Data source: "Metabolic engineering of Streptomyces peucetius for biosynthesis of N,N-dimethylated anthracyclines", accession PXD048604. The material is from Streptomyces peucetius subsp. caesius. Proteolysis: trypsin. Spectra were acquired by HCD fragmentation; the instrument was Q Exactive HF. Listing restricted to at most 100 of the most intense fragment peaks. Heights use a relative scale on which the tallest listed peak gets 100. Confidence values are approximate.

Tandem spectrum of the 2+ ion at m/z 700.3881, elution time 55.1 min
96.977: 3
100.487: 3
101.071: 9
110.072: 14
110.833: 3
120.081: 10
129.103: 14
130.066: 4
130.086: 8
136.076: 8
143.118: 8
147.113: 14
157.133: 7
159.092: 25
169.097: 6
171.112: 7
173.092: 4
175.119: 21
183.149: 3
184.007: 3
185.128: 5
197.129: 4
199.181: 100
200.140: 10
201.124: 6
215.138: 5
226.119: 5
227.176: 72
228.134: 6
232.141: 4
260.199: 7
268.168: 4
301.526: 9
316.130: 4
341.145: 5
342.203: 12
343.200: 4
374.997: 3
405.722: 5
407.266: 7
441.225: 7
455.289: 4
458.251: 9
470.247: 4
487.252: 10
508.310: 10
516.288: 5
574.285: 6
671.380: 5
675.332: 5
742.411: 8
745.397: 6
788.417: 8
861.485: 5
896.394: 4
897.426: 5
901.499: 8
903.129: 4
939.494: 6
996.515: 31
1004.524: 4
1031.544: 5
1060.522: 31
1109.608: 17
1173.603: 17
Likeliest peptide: ILIGGGM(ox)AYTFLK - 70% / LLIGGGM(ox)AYTFLK - 25%
Leucine and isoleucine cannot be told apart here.
Ions assigned for the leading candidate: imm(F) at 120.081; y1-H2O at 129.103; y1-NH3 at 130.086; imm(Y) at 136.076; int. IG-CO at 143.118; y1 at 147.113; int. IG at 171.112; a2 at 199.181; b2 at 227.176; int. IGG at 228.134; y2 at 260.199; y3 at 407.266; y4 at 508.310; y5 at 671.380; y6 at 742.411; y9-CH4SO at 939.494; y10-CH4SO at 996.515; y10 at 1060.522; y11-CH4SO at 1109.608; y11 at 1173.603
Likely co-fragmented peptide: LAWELLTSPQDK, charge 2, m/z 700.88; its peaks: b2 at 185.128; y4 at 487.252; y5 at 574.285; y6 at 675.332; y7 at 788.417; y8 at 901.499